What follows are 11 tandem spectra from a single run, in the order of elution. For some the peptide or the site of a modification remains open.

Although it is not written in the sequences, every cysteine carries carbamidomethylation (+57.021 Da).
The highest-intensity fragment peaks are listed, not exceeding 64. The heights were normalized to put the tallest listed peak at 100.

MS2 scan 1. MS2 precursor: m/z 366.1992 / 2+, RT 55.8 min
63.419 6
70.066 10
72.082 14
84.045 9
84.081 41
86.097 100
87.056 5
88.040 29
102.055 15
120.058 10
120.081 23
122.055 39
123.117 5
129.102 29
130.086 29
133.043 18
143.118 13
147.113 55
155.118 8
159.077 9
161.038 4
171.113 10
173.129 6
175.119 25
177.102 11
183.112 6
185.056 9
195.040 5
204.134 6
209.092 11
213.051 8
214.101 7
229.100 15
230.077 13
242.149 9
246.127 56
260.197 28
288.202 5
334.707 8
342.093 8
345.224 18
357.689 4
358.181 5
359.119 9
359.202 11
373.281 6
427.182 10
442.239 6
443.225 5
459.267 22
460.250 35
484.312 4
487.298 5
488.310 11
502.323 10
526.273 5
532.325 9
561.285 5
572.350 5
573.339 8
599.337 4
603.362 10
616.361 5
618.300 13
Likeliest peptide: LGAMPSR (possible)
Fragment annotation: {"imm(L/I)": 86.097, "y1": 175.119, "y6": 618.300, "a2": 143.118, "y3": 359.202, "b2": 171.113, "imm(P)": 70.066, "b3": 242.149, "y5": 561.285}

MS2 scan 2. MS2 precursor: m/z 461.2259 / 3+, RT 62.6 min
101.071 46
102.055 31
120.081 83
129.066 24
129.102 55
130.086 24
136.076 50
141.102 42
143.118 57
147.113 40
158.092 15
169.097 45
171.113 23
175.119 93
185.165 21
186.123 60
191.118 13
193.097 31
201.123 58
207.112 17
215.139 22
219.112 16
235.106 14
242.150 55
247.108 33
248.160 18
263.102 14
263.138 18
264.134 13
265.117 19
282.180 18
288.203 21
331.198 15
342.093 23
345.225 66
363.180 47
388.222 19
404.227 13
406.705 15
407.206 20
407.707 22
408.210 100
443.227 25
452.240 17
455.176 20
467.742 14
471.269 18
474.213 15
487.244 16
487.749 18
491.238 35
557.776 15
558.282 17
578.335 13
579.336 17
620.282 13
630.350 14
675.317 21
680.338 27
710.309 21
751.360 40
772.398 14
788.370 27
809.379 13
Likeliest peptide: no reliable match

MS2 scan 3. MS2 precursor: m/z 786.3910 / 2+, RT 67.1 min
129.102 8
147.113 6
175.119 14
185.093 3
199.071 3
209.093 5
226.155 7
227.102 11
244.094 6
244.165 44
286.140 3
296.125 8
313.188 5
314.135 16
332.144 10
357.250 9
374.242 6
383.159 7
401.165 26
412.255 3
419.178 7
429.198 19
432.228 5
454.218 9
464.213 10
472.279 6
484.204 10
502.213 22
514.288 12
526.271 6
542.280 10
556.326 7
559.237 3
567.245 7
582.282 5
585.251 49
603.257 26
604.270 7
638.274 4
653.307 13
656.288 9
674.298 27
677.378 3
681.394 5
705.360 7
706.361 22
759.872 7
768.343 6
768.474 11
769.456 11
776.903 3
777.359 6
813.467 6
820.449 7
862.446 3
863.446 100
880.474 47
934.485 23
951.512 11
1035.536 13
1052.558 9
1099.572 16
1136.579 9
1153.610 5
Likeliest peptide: none found

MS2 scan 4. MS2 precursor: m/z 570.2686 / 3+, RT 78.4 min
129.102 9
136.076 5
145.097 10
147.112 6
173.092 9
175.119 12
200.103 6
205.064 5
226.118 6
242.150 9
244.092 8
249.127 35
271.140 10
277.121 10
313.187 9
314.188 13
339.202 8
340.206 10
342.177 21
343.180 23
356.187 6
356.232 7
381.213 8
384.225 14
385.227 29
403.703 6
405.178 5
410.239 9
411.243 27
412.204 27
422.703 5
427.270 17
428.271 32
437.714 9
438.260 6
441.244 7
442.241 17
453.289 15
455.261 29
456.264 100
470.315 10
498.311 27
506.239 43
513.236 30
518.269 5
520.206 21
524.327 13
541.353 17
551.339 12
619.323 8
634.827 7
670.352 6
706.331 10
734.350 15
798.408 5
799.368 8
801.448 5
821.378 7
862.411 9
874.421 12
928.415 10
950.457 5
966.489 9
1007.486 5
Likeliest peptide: (ac)-M(ox)LTTQTTPAGMSAANR (probable)
Calculated monoisotopic mass: 1707.7920 Da
Error: -4.7 ppm
Fragment annotation: {"y9": 874.421, "y1": 175.119, "y7": 706.331, "y9^2+": 437.714, "y5": 518.269}

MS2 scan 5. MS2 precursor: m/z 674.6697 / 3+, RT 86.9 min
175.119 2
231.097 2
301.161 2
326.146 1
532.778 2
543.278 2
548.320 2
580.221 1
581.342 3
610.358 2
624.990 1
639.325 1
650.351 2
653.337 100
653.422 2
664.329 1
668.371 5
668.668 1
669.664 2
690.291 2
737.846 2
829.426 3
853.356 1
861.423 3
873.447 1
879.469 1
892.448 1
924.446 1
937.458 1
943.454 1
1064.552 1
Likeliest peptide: SGRPTRPGFEGGQM(ox)PLYR (probable)
Calculated monoisotopic mass: 2020.9901 Da
Error: -1.4 ppm
Fragment annotation: {"precursor-CH4SO^3+": 653.337, "y15^2+": 861.423, "y15-CH4SO^2+": 829.426, "y1": 175.119, "b3": 301.161, "b10^2+": 543.278, "y4": 548.320, "b14^2+": 737.846, "b17^2+": 924.446, "precursor-H2O^3+": 668.668, "y8": 937.458, "b13^2+": 664.329}

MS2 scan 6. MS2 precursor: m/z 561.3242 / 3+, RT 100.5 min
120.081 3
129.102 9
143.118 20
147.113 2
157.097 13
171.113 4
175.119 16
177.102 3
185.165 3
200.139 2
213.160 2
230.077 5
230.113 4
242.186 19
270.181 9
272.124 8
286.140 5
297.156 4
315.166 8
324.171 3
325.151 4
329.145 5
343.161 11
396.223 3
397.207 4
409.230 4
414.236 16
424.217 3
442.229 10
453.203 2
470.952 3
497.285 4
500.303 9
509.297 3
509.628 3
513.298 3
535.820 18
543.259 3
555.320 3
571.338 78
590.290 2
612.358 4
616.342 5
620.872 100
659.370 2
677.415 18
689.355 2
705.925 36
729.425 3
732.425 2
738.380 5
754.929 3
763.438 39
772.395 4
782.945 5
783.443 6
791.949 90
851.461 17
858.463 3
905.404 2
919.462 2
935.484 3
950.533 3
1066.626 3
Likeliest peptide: VGDGLVAAHIIARPHR (confident)
Calculated monoisotopic mass: 1680.9536 Da
Error: -1.7 ppm
Fragment annotation: {"y11^2+": 620.872, "y15^2+": 791.949, "y10^2+": 571.338, "y14^2+": 763.438, "y13^2+": 705.925, "int GL-CO": 143.118, "y9^2+": 535.820, "y12^2+": 677.415, "y1": 175.119, "a5": 414.236, "b2": 157.097, "int GDGL": 343.161, "b5": 442.229, "int GLV": 270.181, "y8^2+": 500.303, "a2": 129.102, "b3": 272.124, "y15-NH3^2+": 783.443, "y15-H2O^2+": 782.945, "int DGL": 286.140, "int GDG": 230.077, "b4": 329.145, "int GL": 171.113, "y11-NH3^2+": 612.358, "y3": 409.230, "y14-NH3^2+": 754.929, "y13^3+": 470.952, "int LV-CO": 185.165, "y14^3+ isotope": 509.628, "precursor-H2O^3+": 555.320, "b5-H2O": 424.217, "y14^3+": 509.297, "y6-NH3": 732.425, "int LV": 213.160}

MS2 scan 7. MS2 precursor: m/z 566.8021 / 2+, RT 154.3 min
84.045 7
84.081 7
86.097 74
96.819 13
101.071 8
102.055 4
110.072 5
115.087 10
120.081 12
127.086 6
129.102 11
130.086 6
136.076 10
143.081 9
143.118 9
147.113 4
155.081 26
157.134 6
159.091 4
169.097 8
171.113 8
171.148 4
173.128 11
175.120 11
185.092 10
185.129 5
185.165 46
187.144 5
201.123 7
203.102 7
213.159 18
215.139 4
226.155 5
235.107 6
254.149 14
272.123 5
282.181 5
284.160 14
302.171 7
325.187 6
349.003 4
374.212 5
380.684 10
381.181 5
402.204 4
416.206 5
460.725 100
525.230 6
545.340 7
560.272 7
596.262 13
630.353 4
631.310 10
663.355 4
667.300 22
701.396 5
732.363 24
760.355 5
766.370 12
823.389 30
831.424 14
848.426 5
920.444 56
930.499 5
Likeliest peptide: unknown

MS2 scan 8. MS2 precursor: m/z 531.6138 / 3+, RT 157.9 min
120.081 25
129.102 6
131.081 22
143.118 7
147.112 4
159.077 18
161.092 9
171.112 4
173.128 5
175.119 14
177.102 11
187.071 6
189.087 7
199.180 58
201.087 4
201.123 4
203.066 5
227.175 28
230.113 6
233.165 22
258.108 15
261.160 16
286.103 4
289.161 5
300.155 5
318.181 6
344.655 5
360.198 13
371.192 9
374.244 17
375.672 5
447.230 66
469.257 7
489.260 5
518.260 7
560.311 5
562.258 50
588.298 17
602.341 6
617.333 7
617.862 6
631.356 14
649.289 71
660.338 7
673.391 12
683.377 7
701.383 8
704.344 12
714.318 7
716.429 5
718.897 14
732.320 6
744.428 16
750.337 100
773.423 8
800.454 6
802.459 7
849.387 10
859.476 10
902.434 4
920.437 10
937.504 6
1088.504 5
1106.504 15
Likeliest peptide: IIFLGEAVTSDSANR (confident)
Calculated monoisotopic mass: 1591.8206 Da
Error: -0.6 ppm
Fragment annotation: {"y7": 750.337, "y6": 649.289, "y4": 447.230, "a2": 199.180, "y5": 562.258, "b2": 227.175, "imm(F)": 120.081, "int IF-CO": 233.165, "b3": 374.244, "b7": 744.428, "int IF": 261.160, "int GEA": 258.108, "y11": 1106.504, "y1": 175.119, "y3": 360.198, "b6": 673.391, "y9": 920.437, "int LGEA": 371.192, "int TS-CO": 161.092, "int TS": 189.087, "int LG-CO": 143.118, "int FLG": 318.181, "y7-H2O": 732.320, "int GE": 187.071, "y2": 289.161, "y11-H2O": 1088.504, "int SD": 203.066, "int VT-CO": 173.128, "int LGE": 300.155, "y7^2+": 375.672, "a7": 716.429, "int EA": 201.087, "int LG": 171.112, "y9-H2O": 902.434, "int VT": 201.123}
Probably mixed in: SAAMALLHVIPEQSK (3+, m/z 532.29): y1 147.112, b2 159.077, b3 230.113, y5 588.298, y6 701.383, y7 800.454, y8 937.504

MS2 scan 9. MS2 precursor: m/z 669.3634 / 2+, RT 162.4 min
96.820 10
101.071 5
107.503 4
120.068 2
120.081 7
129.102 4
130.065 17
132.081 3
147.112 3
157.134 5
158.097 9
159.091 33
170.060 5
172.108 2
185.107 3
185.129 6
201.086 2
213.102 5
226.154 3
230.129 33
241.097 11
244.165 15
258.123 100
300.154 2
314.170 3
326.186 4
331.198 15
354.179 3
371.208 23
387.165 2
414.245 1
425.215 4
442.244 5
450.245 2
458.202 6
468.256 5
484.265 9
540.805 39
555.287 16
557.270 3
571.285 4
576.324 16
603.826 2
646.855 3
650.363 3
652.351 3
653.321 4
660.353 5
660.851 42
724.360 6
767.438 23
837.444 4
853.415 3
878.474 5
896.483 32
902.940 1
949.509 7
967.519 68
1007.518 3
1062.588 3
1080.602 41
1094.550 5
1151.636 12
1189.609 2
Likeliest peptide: WAIAEVLSHSPK (confident)
Calculated monoisotopic mass: 1336.7139 Da
Error: -1.3 ppm
Fragment annotation: {"b2": 258.123, "y9": 967.519, "precursor-NH3^2+": 660.851, "y10": 1080.602, "y10^2+": 540.805, "imm(W)": 159.091, "a2": 230.129, "y8": 896.483, "y7": 767.438, "b3": 371.208, "y5": 555.287, "y11^2+": 576.324, "y2": 244.165, "y3": 331.198, "y11": 1151.636, "y9^2+": 484.265, "y9-H2O": 949.509, "int AI": 185.129, "int AI-CO": 157.134, "y4": 468.256, "precursor-H2O^2+": 660.353, "b4": 442.244, "y8-H2O": 878.474, "b5": 571.285, "y1-H2O": 129.102, "int LSHS": 425.215, "y3-NH3": 314.170, "y10-H2O": 1062.588, "y2-H2O": 226.154, "y6-H2O": 650.363, "y1": 147.112, "b6-H2O": 652.351, "int AE": 201.086, "int AEV": 300.154, "y4-H2O": 450.245}

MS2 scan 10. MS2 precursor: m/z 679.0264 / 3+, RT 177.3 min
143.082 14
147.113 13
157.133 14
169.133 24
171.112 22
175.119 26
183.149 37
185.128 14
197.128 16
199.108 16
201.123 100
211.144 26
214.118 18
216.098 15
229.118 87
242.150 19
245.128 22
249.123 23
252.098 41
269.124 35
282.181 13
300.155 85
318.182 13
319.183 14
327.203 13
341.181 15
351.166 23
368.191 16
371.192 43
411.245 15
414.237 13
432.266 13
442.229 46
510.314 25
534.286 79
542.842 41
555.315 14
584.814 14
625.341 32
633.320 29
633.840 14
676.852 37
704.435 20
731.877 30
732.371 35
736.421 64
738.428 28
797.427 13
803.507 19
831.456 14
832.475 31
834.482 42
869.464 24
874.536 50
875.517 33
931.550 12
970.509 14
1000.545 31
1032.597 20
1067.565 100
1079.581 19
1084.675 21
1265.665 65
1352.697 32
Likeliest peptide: DLAAALQSPTPTMIDVHVR (confident)
Calculated monoisotopic mass: 2034.0568 Da
Error: +0.3 ppm
Fragment annotation: {"a2": 201.123, "y9": 1067.565, "b2": 229.118, "b3": 300.155, "y9^2+": 534.286, "y11": 1265.665, "b5": 442.229, "b4": 371.192, "y12^2+": 676.852, "y13-NH3^2+": 732.371, "y5": 625.341, "y12": 1352.697, "y13-H2O^2+": 731.877, "y6": 738.428, "y1": 175.119, "y4": 510.314, "y7": 869.464, "int PT-CO": 171.112, "int LQ": 242.150, "int AAA": 214.118, "int PT": 199.108, "y3": 411.245, "int QS": 216.098, "int LA-CO": 157.133, "int AA": 143.082, "y8": 970.509, "b6": 555.315, "y10^2+": 584.814, "int LA": 185.128, "a5": 414.237, "int LAAA": 327.203, "y14^2+": 797.427}

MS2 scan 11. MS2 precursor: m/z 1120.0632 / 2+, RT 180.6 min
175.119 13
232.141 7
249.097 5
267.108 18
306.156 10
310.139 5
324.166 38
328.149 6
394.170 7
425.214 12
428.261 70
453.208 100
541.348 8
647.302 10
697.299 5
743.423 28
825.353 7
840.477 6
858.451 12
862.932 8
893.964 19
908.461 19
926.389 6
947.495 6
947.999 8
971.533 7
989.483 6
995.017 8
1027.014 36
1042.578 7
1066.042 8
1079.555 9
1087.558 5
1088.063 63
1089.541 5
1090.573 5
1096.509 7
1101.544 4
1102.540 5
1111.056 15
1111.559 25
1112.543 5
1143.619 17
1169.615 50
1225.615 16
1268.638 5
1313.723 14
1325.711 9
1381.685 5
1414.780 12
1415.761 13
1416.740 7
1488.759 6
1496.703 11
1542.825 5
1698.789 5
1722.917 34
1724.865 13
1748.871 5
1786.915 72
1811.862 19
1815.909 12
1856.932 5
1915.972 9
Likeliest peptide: SVHEPM(ox)QTGITAIDAMIPVGR (confident)
Calculated monoisotopic mass: 2238.1137 Da
Error: -0.8 ppm
Fragment annotation: {"b4": 453.208, "y17": 1786.915, "y4": 428.261, "precursor-CH4SO^2+": 1088.063, "b3": 324.166, "y19^2+": 1027.014, "y17-CH4SO": 1722.917, "y7": 743.423, "precursor-NH3^2+": 1111.559, "b17": 1811.862, "y17^2+": 893.964, "int HE": 267.108, "y11": 1143.619, "precursor-H2O^2+": 1111.056, "y13": 1313.723, "y1": 175.119, "y14": 1414.780, "y8": 858.451, "a4": 425.214, "b14": 1496.703, "b3-H2O": 306.156, "y18": 1915.972, "y5": 541.348, "y19-CH4SO^2+": 995.017, "y9": 971.533, "y2": 232.141, "b10": 1096.509, "b7": 825.353, "y10": 1042.578, "b16": 1698.789, "b13": 1381.685, "y15": 1542.825, "b6": 697.299, "int HE-H2O": 249.097}

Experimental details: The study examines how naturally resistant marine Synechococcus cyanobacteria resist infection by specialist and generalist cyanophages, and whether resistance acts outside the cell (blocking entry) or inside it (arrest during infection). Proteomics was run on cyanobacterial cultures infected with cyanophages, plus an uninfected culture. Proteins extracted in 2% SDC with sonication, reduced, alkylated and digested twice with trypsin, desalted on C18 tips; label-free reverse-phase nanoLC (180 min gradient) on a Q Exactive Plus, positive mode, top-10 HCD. Experimental condition: organism: Synechococcus; treatment: uninfected. Enzyme: trypsin. Fragmentation type: HCD.